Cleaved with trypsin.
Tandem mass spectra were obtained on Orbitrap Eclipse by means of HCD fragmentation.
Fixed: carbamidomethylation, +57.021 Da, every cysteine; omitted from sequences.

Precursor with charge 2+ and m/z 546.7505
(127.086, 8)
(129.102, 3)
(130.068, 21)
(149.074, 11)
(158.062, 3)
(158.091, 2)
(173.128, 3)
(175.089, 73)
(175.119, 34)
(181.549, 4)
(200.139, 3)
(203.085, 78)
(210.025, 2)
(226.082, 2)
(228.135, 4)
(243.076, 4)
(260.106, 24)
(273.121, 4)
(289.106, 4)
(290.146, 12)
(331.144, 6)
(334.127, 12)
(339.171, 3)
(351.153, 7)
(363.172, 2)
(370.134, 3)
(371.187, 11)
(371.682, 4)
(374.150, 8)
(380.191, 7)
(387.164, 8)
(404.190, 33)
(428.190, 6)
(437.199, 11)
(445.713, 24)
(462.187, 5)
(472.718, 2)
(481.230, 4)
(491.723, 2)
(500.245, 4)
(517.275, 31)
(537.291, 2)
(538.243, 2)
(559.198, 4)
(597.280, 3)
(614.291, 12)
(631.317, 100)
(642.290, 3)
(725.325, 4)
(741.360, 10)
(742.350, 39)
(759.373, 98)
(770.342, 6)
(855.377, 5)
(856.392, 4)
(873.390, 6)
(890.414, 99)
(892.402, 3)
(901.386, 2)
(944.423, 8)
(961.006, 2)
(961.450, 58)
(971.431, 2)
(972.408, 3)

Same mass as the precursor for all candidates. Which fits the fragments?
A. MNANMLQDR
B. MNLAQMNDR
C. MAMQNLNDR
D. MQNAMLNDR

Option C: MAMQNLNDR. Number of matched b and y ions: 4 for A, 5 for B, 14 for C and 8 for D.

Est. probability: 99%
Peak identities: 631.317 y5; 890.414 y7; 759.373 y6; 203.085 b2; 175.089 a2; 961.450 y8; 742.350 y6-NH3; 175.119 y1; 404.190 y3; 517.275 y4; 445.713 y7(2+); 260.106 internal-MQ; 334.127 b3; 614.291 y5-NH3; 290.146 y2; 371.187 y6-H2O(2+); 437.199 y7-NH3(2+); 741.360 y6-H2O; 944.423 y8-NH3; 387.164 y3-NH3; 374.150 internal-MQN; 380.191 y6(2+); 873.390 y7-NH3; 331.144 internal-AMQ; 462.187 b4; 371.682 y6-NH3(2+); 481.230 y8(2+); 273.121 y2-NH3; 500.245 y4-NH3; 559.198 b5-NH3; 228.135 internal-NL; 200.139 internal-NL-CO; 158.091 y1-NH3; 472.718 y8-NH3(2+); 538.243 parent-NH3(2+)